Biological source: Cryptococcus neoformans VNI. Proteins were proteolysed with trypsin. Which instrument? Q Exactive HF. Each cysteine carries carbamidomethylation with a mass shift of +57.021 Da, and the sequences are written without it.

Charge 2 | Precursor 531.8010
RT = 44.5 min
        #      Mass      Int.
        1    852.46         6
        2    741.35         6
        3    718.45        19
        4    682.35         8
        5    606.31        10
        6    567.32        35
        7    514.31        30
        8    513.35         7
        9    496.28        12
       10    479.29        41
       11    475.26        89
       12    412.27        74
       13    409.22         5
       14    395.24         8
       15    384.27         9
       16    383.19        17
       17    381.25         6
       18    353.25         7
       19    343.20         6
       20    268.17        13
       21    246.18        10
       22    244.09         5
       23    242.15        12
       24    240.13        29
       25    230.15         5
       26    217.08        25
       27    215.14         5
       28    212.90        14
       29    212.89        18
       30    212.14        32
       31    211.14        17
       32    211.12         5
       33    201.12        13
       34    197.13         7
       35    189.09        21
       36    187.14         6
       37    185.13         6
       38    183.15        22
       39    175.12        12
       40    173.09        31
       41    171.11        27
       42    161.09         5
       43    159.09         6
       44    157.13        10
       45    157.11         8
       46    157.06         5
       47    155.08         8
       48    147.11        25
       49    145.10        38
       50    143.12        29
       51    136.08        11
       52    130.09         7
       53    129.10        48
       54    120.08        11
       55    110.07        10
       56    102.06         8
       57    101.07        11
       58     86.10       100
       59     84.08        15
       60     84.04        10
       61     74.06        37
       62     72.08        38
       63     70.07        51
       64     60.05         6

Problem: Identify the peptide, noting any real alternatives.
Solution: LPGIDPSHVK (prob. 99%)

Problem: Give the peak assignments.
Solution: 60.05 (immonium S), 70.07 (immonium P), 72.08 (immonium V), 84.08 (immonium K-NH3), 86.10 (immonium L/I), 110.07 (immonium H), 129.10 (y1-H2O), 130.09 (y1-NH3), 147.11 (y1), 183.15 (a2), 211.14 (b2), 246.18 (y2), 268.17 (b3), 353.25 (a4), 381.25 (b4), 383.19 (internal-PGID), 409.22 (b8^2+), 475.26 (y9^2+), 496.28 (b5), 567.32 (y5), 682.35 (y6), 852.46 (y8)

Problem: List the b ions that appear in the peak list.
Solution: b2, b3, b4, b5 and b8.

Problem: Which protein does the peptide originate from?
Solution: Malate synthase (CNAG_05653, J9W232), residues 489 to 498.

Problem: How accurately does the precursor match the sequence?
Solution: Expected m/z 531.8007; deviation +0.5 ppm.